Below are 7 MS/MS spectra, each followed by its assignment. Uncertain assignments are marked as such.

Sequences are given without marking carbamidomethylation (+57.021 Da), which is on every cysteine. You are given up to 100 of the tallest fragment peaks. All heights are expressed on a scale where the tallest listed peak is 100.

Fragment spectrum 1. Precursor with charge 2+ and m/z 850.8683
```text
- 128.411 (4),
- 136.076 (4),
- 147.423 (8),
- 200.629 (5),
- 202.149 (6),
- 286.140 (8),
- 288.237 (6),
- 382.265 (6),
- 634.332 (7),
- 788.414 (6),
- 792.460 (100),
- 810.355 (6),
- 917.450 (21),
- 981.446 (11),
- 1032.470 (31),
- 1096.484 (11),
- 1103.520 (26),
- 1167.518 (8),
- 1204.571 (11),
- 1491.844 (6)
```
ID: LDGM(ox)TADEMSALM(ox)QR - 75%; alternatively LDGM(ox)TADEM(ox)SALMQR - 15%
The peaks do not settle the modification site.
Ions assigned (best match): {"286.140": "b3", "634.332": "y5", "788.414": "y7-CH4SO", "917.450": "y8-CH4SO", "981.446": "y8", "1096.484": "y9", "1103.520": "y10-CH4SO", "1167.518": "y10", "1204.571": "y11-CH4SO"}

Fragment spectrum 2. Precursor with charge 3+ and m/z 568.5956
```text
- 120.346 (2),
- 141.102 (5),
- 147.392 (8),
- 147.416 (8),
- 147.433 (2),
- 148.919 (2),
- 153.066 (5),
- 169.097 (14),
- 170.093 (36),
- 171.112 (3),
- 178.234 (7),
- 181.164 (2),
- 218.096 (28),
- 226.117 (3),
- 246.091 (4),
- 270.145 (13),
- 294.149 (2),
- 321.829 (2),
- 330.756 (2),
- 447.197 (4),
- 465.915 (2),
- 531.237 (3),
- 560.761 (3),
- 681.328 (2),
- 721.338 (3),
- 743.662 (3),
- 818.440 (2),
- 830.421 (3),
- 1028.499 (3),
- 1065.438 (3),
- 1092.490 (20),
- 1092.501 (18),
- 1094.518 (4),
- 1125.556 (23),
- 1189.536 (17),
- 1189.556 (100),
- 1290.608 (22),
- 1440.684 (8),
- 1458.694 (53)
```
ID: NMPATPPTADREEM(ox)K - 90%
Modifications: oxidation on M14
Ions assigned: {"141.102": "int. PA-CO", "169.097": "int. PA", "218.096": "a2", "246.091": "b2", "270.145": "int. PAT", "294.149": "y2", "681.328": "y12++", "721.338": "y13-NH3++", "1028.499": "y9-CH4SO", "1092.501": "y9", "1125.556": "y10-CH4SO", "1189.556": "y10", "1290.608": "y11", "1440.684": "y13-H2O", "1458.694": "y13"}

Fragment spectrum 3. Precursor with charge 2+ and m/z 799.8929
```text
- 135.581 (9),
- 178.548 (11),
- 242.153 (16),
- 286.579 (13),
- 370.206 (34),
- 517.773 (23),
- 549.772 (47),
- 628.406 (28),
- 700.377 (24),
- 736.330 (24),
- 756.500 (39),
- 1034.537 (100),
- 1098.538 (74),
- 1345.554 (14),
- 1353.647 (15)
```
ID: IQQMPPGM(ox)PSAAQAR - 90%
Modifications: oxidation on M8
Ions assigned: {"242.153": "b2", "370.206": "b3", "517.773": "y11-CH4SO++", "549.772": "y11++", "700.377": "y7", "1034.537": "y11-CH4SO", "1098.538": "y11", "1353.647": "b13"}

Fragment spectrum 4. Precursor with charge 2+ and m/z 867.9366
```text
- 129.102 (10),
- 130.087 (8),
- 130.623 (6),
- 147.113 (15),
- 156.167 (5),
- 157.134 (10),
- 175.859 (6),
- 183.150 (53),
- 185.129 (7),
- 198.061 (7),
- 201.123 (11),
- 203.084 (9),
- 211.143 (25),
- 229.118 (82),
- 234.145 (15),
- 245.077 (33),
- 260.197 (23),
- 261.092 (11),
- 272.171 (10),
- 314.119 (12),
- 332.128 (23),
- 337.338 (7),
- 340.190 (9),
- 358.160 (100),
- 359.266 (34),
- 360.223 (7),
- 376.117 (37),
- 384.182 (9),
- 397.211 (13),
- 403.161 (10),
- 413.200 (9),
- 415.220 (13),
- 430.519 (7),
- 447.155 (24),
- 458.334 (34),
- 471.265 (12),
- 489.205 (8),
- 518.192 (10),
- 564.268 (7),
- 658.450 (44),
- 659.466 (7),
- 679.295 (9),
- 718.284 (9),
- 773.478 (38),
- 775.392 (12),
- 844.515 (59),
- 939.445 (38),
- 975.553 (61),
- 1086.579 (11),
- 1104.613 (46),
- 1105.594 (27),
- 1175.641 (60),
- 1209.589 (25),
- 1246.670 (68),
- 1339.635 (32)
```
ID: LDEMAAEMADSIVVLK - 99%
Modifications: none
Ions assigned: {"129.102": "y1-H2O", "130.087": "y1-NH3", "147.113": "y1", "201.123": "a2", "203.084": "int. MA", "229.118": "b2", "245.077": "int. DE", "260.197": "y2", "261.092": "int. EM", "314.119": "int. EMA-H2O", "332.128": "int. EMA", "358.160": "b3", "359.266": "y3", "376.117": "int. DEM", "415.220": "int. DSIV", "447.155": "int. DEMA", "458.334": "y4", "489.205": "b4", "658.450": "y6", "773.478": "y7", "844.515": "y8", "975.553": "y9", "1086.579": "y10-H2O", "1175.641": "y11", "1246.670": "y12"}

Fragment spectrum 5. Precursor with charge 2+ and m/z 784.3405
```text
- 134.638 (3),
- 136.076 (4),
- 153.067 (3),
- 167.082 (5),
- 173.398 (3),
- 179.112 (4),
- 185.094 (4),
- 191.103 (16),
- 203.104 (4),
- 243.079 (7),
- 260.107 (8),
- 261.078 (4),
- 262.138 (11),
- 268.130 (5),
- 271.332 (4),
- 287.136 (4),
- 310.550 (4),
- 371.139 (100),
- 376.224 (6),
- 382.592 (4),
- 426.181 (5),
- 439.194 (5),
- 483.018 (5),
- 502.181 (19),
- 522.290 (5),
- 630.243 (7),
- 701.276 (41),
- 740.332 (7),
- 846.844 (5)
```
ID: (pyro)-QMQMQAASGASTTTTA - 90%
Modifications: cyclisation to pyroglutamate on the N-terminus
Ions assigned: {"185.094": "int. TT-H2O", "191.103": "y2", "203.104": "int. TT", "243.079": "b2", "260.107": "int. MQ", "287.136": "int. AASG", "371.139": "b3", "502.181": "b4", "630.243": "b5", "701.276": "b6"}

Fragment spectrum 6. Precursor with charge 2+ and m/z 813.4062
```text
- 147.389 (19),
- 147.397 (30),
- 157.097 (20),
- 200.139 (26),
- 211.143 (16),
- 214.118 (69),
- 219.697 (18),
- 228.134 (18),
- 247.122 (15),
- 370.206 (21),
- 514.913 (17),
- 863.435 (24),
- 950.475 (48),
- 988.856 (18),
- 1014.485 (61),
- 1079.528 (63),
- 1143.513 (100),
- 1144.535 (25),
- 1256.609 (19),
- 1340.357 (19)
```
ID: GVVNIESSSASM(ox)LSTK - 90%
Modifications: oxidation on M12
Ions assigned: {"157.097": "b2", "370.206": "b4", "950.475": "y10-CH4SO", "1014.485": "y10", "1143.513": "y11", "1256.609": "y12"}

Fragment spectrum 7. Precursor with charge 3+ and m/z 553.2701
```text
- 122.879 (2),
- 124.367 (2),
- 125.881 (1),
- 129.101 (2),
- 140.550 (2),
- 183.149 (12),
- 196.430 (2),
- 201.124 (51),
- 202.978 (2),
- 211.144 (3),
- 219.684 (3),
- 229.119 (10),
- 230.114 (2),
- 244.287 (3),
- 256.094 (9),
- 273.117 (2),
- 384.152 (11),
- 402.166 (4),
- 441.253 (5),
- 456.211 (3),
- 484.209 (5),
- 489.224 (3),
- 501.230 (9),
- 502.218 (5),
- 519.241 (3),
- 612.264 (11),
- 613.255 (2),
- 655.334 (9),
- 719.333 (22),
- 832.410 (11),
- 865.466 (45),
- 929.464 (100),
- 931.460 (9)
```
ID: DIDGTQVPIMM(ox)FFK - 65%; alternatively DIDGTQVPIM(ox)MFFK - 25%
The peaks do not settle the modification site.
Ions assigned (best match): {"129.101": "y1-H2O", "183.149": "int. PI-CO", "201.124": "a2", "211.144": "int. PI", "229.119": "b2", "230.114": "int. TQ", "402.166": "int. DGTQ", "441.253": "y3", "484.209": "b5-H2O", "489.224": "int. PIMM(ox)", "502.218": "b5", "612.264": "b6-H2O", "613.255": "b6-NH3", "655.334": "y5-CH4SO", "719.333": "y5", "832.410": "y6", "865.466": "y7-CH4SO", "929.464": "y7"}

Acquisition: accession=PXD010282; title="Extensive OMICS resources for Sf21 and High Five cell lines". Species in the dataset: Spodoptera frugiperda and Trichoplusia ni. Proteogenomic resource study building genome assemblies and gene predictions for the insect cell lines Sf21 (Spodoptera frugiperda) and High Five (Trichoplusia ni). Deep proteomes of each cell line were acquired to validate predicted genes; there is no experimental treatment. Digestion protease: trypsin. Fragment m/z values are singly charged equivalents where a charge could be assigned, and as recorded otherwise.